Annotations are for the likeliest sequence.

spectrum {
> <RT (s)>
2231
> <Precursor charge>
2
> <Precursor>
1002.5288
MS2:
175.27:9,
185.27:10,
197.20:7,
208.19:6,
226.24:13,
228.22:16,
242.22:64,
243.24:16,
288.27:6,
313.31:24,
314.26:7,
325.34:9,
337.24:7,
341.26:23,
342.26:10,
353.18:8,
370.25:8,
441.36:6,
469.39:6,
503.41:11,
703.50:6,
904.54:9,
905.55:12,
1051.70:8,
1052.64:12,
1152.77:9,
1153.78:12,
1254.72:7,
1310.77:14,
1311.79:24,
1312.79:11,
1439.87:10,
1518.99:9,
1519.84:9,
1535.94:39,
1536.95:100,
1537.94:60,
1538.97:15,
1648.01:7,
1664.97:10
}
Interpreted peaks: 175.27 y1 +R, 288.27 y2 +L, 503.41 y4 +SQ, 703.50 y6 +SI, 904.54 y8 +SN, 1051.70 y9 +F, 1152.77 y10 +T, 1310.77 y12 +GT, 1535.94 y14 +PQ, 242.22 b3 +AGL, 341.26 b4 +V, 469.39 b5 +Q, 313.31 a4, 441.36 a5
Proposed sequence: AGLVQPQGTTFSNSISQLR
Reliability: 0.99
Modifications: none
Theoretical neutral mass: 2003.0436 Da
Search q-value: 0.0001
Protein: Hexamerin 110 (Hex110, A0A7M6UMR7)
Position in protein: 83-101
Measured neutral mass: 2003.043 Da

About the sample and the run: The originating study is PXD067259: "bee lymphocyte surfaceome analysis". This sample is of Apis mellifera origin. Proteolysis: trypsin. Fragmentation: HCD; instrument: Orbitrap Exploris 240. Fragment masses are of low resolution, good to about 0.5 m/z.